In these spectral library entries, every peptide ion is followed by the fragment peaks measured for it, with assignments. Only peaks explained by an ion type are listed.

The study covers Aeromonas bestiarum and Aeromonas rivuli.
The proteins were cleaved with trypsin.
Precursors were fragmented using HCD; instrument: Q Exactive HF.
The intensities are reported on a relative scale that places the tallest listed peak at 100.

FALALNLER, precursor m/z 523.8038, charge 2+
	120.0811 100 imm. F
	157.1334 7 AL-CO internal
	158.0927 1 y1-NH3
	175.1194 14 y1
	185.1289 6 AL internal
	191.1180 24 a2
	219.1126 23 b2
	228.1351 1 LN internal
	332.1985 3 b3
	412.2556 1 LALN internal
	531.2927 2 y4
	644.3709 7 y5
	715.4100 9 y6
	828.4977 7 y7
	899.5390 2 y8
Estimated confidence: firm

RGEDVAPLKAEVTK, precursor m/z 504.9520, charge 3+
	129.1025 100 y1-H2O
	130.0866 36 y1-NH3
	147.1128 41 y1
	230.1520 6 y2-H2O
	248.1616 9 y2
	339.2409 4 PLK internal
	343.1732 3 b3
	347.2311 3 y3
	428.2503 4 KAEV internal
	458.1995 53 b4
	458.2635 4 y4-H2O
	476.2753 4 y4
	539.3176 3 PLKAE internal
	547.3106 8 y5
	557.2668 28 b5
	600.3125 11 a6
	628.3058 25 b6
	638.3911 4 PLKAEV internal
	675.4129 5 y6
	885.5299 3 y8
Estimated confidence: firm

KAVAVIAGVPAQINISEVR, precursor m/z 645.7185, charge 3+
	141.1022 80 b3-H2O 2+
	158.0925 14 y1-NH3
	175.1189 86 y1
	183.1129 9 b2-NH3
	200.1391 19 b2
	226.1544 18 b5-H2O 2+
	228.1345 19 AGV internal
	242.1499 23 AVA internal
	254.1506 13 GVP internal
	257.1613 9 y2-NH3
	274.1871 77 y2
	281.1971 9 b3-H2O
	297.1555 100 PAQ internal
	299.2070 17 b3
	341.2165 16 INI internal
	403.2305 11 y3
	469.3163 23 b5
	490.2618 50 y4
	582.3995 15 b6
	603.3489 17 y5
	700.3600 10 y6-NH3
	710.4559 28 b8
	717.3902 49 y6
	809.5233 32 b9
	830.4721 32 y7
	958.5316 12 y8
	1126.6180 17 y10
Estimated confidence: firm

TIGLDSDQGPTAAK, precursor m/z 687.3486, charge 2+
	129.1024 7 y1-H2O
	130.0862 5 y1-NH3
	143.1179 22 IG-CO internal
	147.1128 4 y1
	171.1128 8 IG internal
	187.1441 100 a2
	203.0656 1 DS internal
	215.1391 17 b2
	218.1492 4 y2
	254.1504 2 b3-H2O
	272.1602 14 b3
	286.1381 2 GLD internal
	289.1877 2 y3
	487.2893 3 y5
	544.3101 5 y6
	655.3453 3 y7-NH3
	672.3696 2 y7
	787.3917 1 y8
	874.4296 3 y9
	989.4557 4 y10
	1159.5557 6 y12
Estimated confidence: firm

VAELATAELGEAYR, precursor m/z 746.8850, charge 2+
	136.0757 13 imm. Y
	143.1178 71 a2
	171.1126 100 b2
	175.1190 32 y1
	201.0875 26 AE internal
	296.1615 11 AEL-H2O internal
	300.1552 23 b3
	314.1710 19 AEL internal
	409.2202 16 y3
	595.2820 25 y5
	708.3695 12 y6
	837.4064 19 y7
	1009.5007 22 y9
	1080.5280 12 y10
Estimated confidence: firm